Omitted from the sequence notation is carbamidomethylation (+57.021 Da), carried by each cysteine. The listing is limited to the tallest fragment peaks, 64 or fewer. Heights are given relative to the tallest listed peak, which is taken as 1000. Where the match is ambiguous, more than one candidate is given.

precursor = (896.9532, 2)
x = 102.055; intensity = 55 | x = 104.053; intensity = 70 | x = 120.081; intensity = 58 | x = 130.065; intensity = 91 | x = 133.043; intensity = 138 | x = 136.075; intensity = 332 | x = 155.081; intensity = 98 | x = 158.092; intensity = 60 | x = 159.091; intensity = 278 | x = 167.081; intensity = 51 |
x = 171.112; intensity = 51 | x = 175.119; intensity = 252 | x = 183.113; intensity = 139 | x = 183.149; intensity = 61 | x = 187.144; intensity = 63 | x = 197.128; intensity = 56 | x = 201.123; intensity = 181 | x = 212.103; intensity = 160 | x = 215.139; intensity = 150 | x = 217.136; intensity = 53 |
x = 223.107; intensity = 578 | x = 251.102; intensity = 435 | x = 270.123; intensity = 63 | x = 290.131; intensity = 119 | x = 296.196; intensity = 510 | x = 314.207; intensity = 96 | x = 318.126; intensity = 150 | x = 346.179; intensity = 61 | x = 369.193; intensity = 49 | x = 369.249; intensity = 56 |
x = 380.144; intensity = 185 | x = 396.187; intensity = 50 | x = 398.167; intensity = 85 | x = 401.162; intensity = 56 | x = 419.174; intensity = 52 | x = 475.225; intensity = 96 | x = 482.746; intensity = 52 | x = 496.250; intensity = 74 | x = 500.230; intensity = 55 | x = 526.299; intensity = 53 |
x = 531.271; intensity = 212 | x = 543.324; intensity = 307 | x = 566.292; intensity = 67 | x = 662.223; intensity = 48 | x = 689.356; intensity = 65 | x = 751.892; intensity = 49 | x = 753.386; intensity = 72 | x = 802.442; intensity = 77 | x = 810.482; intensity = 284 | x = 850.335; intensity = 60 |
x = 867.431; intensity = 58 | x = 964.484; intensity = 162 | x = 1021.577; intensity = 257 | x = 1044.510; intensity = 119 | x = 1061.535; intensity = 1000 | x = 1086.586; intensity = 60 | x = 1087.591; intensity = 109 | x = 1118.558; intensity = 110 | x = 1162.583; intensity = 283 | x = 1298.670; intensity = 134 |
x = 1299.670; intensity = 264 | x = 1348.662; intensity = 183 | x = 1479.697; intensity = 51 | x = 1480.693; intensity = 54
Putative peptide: VTIMWTPPNSAVTGYR
ID confidence: 99%
Could also be: none close
Mods: none; Elemental formula: C81H125N21O23S; Calculated mass: 1791.8978 Da; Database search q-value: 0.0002; Protein match: Fibronectin (Fn1, P04937); Neutral mass: 1791.892 Da
Peak labels: 104.053 (imm. M); 136.075 (imm. Y); 158.092 (y1-NH3); 159.091 (imm. W); 171.112 (int. AV); 175.119 (y1); 183.113 (b2-H2O); 187.144 (int. TI-CO); 197.128 (int. TI-H2O); 201.123 (b2); 212.103 (int. PN); 215.139 (int. TI); 290.131 (int. MW-CO); 296.196 (b3-H2O); 314.207 (b3); 318.126 (int. MW); 346.179 (int. TIM); 396.187 (int. PPNS); 401.162 (int. MWT-H2O); 419.174 (int. MWT); 482.746 (y9++); 496.250 (y4); 531.271 (y10++); 566.292 (int. PPNSAV); 753.386 (y7); 867.431 (y8); 964.484 (y9); 1044.510 (y10-NH3); 1061.535 (y10); 1162.583 (y11); 1348.662 (y12); 1479.697 (y13); 1480.693 (y13 isotope)

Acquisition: Taxon: Rattus norvegicus. Conditions of this sample: method: nanoLC-MS/MS, data-dependent acquisition, label-free. Proteins were subjected to digestion with trypsin.